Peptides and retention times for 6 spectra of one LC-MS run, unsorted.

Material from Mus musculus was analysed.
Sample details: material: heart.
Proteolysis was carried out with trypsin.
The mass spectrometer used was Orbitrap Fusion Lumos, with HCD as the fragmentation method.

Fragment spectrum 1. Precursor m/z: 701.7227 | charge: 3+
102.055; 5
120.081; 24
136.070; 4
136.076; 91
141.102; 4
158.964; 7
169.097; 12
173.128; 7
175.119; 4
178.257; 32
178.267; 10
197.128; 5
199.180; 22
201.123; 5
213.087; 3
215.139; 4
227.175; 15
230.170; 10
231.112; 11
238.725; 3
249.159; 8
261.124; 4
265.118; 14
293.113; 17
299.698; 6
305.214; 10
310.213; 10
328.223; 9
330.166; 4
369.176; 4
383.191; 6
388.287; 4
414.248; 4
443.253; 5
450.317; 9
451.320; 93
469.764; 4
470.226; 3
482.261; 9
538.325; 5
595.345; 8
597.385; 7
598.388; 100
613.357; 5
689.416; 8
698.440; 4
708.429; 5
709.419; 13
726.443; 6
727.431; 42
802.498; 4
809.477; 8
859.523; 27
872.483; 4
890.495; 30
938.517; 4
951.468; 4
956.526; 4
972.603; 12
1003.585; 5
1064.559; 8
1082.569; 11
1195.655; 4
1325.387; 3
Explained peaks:
y1 +K(+304.21): 451.320
y2 +F: 598.388
y2++: 299.698
y3 +E: 727.431
y4 +Y: 890.495
y5 +L: 1003.585
b2 +IL: 227.175
b3 +T: 328.223
b6 +VEG: 613.357
b7 +L: 726.443
b9 +TE: 956.526
y3-H2O: 709.419
y4-H2O: 872.483
b3-H2O: 310.213
b5-H2O: 538.325
b6-H2O: 595.345
b7-H2O: 708.429
b8-H2O: 809.477
b9-H2O: 938.517
b11-H2O: 1082.569
b12-H2O: 1195.655
a2: 199.180
a7: 698.440
internal-TV-CO: 173.128
internal-LT-H2O: 197.128
internal-TV: 201.123
internal-LT: 215.139
internal-YE-CO: 265.118
internal-YE: 293.113
internal-TVE: 330.166
internal-LTVE: 443.253
imm E: 102.055
imm F: 120.081
imm Y: 136.076
intact tag: 305.214
Peptide call: ILTVEGLTEGSLYEFK(+304.21)
Reliability: 99%
Recorded at 95.1 min

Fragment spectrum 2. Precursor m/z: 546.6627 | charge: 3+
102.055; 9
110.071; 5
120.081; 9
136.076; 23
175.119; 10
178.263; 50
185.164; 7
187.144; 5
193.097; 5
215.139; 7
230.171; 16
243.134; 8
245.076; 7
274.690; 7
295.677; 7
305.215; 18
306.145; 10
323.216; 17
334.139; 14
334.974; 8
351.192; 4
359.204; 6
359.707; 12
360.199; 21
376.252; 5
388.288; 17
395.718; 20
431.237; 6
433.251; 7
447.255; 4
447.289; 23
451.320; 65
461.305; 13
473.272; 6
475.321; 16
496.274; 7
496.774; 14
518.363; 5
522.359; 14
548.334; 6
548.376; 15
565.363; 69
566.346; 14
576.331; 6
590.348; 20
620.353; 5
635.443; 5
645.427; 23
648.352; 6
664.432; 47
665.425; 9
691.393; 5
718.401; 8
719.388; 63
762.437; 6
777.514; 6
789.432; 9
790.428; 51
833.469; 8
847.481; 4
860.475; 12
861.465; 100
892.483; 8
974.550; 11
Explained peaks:
y1 +K(+304.21): 451.320
y2 +N: 565.363
y3 +V: 664.432
y4 +I: 777.514
b2 +(+304.21)-GL: 475.321
b3 +N(+0.98): 590.348
b4 +E: 719.388
b5 +A: 790.428
b6 +A: 861.465
b7 +I: 974.550
y2-NH3: 548.334
a4: 691.393
a5: 762.437
a6: 833.469
internal-N(+0.98)E: 245.076
imm E: 102.055
intact tag: 305.215
Peptide call: (+304.21)-GLN(+0.98)EAAIVNK(+304.21)
Reliability: 99%
Recorded at 54.5 min

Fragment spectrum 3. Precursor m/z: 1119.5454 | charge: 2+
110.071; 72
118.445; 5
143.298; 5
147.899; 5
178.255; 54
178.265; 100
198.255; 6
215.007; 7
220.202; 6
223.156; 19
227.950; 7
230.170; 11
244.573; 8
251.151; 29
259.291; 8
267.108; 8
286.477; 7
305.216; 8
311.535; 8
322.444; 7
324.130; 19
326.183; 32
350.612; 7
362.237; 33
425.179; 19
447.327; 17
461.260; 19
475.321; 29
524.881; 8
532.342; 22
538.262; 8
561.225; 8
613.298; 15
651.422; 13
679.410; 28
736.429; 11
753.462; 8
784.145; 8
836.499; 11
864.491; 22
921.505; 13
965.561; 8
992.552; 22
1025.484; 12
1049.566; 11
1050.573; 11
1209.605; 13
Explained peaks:
y3 +HLG: 326.183
y6 +TGE: 613.298
b1 +(+304.21)-G: 362.237
b2 +I: 475.321
b3 +G: 532.342
b4 +F: 679.410
b5 +G: 736.429
b6 +Q: 864.491
b7 +G: 921.505
b8 +A: 992.552
b9 +G: 1049.566
b10 +C(+57.02): 1209.605
b18++: 1025.484
a2: 447.327
a6: 836.499
internal-HL-CO: 223.156
internal-HL: 251.151
internal-EH: 267.108
internal-GEH: 324.130
internal-TGEH: 425.179
imm H: 110.071
intact tag: 305.216
b9 iso1: 1050.573
Peptide call: (+304.21)-GIGFGQGAGC(+57.02)LSTDTGEHLG
Reliability: 99%
Recorded at 61.4 min

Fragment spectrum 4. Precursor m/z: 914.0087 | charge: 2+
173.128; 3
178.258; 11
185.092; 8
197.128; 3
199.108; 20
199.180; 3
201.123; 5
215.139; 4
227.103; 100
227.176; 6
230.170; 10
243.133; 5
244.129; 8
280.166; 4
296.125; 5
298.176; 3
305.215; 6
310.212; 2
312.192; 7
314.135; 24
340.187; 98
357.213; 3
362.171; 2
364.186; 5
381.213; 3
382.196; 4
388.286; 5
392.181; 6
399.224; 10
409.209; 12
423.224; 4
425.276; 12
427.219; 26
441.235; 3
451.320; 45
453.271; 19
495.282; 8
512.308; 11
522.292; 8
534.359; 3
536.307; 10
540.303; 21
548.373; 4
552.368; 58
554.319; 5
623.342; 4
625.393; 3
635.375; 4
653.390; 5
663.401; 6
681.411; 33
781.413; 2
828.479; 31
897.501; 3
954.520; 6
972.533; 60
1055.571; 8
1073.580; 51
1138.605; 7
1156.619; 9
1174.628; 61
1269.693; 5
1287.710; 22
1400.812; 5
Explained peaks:
y1 +K(+304.21): 451.320
y2 +T: 552.368
y3 +E: 681.411
y4 +F: 828.479
y6 +GS: 972.533
y7 +T: 1073.580
y8 +T: 1174.628
y9 +L: 1287.710
b2 +LS: 201.123
b3 +P: 298.176
b4 +E: 427.219
b5 +L: 540.303
b6 +L: 653.390
y2-H2O: 534.359
y3-H2O: 663.401
y5-H2O: 897.501
y6-H2O: 954.520
y7-H2O: 1055.571
y8-H2O: 1156.619
y9-H2O: 1269.693
b3-H2O: 280.166
b4-H2O: 409.209
b5-H2O: 522.292
b6-H2O: 635.375
a2: 173.128
a4: 399.224
a5: 512.308
a6: 625.393
internal-SP: 185.092
internal-LT-H2O: 197.128
internal-PE-CO: 199.108
internal-LL-CO: 199.180
internal-LT: 215.139
internal-PE: 227.103
internal-LL: 227.176
internal-EL: 243.133
internal-SPE-H2O: 296.125
internal-SPE: 314.135
internal-PEL: 340.187
internal-PELL: 453.271
internal-PELLT: 554.319
intact tag: 305.215
Peptide call: LSPELLTTGSFETK(+304.21)
Reliability: 99%
Recorded at 67.5 min

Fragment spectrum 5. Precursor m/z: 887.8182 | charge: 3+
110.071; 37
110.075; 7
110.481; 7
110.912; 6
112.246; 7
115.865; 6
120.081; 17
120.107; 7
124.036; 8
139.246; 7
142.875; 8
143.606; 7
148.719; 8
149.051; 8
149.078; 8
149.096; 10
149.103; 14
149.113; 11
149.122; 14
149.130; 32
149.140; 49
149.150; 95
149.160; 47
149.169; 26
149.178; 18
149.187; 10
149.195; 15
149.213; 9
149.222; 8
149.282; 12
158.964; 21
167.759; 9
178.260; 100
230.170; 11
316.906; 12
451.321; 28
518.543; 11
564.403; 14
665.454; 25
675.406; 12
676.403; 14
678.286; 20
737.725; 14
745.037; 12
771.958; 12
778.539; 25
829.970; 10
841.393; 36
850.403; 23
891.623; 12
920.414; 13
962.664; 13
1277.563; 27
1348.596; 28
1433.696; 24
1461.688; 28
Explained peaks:
y1 +K(+304.21): 451.321
y2 +L: 564.403
y3 +T: 665.454
y4 +L: 778.539
y5 +I: 891.623
y6 +A: 962.664
b5: 678.286
b7 +LE: 920.414
b10 +LED: 1277.563
b11 +A: 1348.596
b12 +I: 1461.688
b14++ +HT: 850.403
b14-H2O++: 841.393
a12: 1433.696
imm H: 110.071
Peptide call: RYNEDLELEDAIHTAILTLK(+304.21)
Reliability: 99%
Recorded at 106.3 min

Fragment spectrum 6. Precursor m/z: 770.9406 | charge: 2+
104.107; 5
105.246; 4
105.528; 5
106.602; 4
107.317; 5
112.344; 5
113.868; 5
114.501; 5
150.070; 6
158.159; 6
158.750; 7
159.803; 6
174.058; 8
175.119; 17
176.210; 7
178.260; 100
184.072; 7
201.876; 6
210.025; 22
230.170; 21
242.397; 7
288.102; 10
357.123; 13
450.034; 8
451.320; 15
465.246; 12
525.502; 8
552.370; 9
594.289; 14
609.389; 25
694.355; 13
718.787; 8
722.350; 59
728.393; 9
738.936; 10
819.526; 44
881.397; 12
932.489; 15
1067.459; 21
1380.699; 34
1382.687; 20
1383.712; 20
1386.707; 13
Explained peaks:
y1 +K(+304.21): 451.320
y2 +T: 552.370
y3 +G: 609.389
y5 +PI: 819.526
b1 +(+304.21)-C(+57.02): 465.246
b2 +Q(+0.98): 594.289
b3 +Q: 722.350
b5 +PI: 932.489
a3: 694.355
Peptide call: (+304.21)-C(+57.02)Q(+0.98)QPIGTK(+304.21)
Reliability: 98%
Recorded at 27.9 min